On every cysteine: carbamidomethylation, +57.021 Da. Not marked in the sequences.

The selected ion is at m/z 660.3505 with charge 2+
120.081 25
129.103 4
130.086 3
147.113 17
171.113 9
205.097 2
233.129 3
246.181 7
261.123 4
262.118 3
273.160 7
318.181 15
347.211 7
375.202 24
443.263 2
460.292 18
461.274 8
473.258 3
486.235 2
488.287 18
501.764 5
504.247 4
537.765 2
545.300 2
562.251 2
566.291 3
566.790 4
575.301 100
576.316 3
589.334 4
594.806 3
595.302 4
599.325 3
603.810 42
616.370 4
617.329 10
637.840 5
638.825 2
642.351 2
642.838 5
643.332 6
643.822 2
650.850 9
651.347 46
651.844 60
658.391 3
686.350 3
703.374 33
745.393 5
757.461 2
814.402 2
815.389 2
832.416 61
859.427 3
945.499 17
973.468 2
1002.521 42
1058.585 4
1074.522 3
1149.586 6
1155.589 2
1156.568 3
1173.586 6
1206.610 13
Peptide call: IGFGLEQNNTVK [99%]
Mods: none | Elemental formula: C58H94N16O19 | Theoretical neutral mass: 1318.6881 Da | Explained intensity: 88% | Order taken from the database: none
Assigned peaks: 575.301 = y_10²⁺, 832.416 = y_7, 651.844 = prec-NH3²⁺, 651.347 = prec-H2O²⁺, 1002.521 = y_9, 603.810 = y_11²⁺, 703.374 = y_6, 120.081 = immonium F, 375.202 = b_4, 488.287 = b_5, 460.292 = a_5, 147.113 = y_1, 945.499 = y_8, 318.181 = b_3, 1206.610 = y_11, 617.329 = b_6, 171.113 = b_2, 461.274 = y_4, 246.181 = y_2, 1173.586 = b_11, 1149.586 = y_10, 501.764 = y_9²⁺, 745.393 = b_7, 589.334 = a_6, 595.302 = y_11-NH3²⁺, 129.103 = y_1-H2O, 566.790 = y_10-NH3²⁺, 262.118 = internal-GFG, 686.350 = y_6-NH3, 1156.568 = b_11-NH3, 1074.522 = b_10, 566.291 = y_10-H2O²⁺, 594.806 = y_11-H2O²⁺, 130.086 = y_1-NH3, 859.427 = b_8, 473.258 = y_8²⁺, 205.097 = internal-GF, 973.468 = b_9, 443.263 = y_4-H2O, 815.389 = y_7-NH3, 814.402 = y_7-H2O, 1155.589 = b_11-H2O

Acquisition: Experimental condition: run type: standard. The experiment used HCD for fragmentation. These are synthetic peptides, not a digest.